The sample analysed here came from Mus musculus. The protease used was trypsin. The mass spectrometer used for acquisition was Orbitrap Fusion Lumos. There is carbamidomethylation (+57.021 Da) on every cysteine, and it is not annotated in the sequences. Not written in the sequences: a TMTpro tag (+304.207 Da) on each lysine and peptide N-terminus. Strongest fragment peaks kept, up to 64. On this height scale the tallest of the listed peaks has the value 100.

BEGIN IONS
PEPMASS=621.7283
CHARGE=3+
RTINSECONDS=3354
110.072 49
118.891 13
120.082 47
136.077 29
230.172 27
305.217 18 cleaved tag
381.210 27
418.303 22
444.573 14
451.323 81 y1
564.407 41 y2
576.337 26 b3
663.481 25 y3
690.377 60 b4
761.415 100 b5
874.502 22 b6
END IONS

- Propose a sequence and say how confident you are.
  1) DVGNALLNVVLK | 0.99

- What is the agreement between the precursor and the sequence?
  Referenced to the computed m/z of 621.7235, the error is +7.7 ppm.

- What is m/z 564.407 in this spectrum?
  The ion y2 accounts for m/z 564.407: the last 2 residues (LK), charge 1+.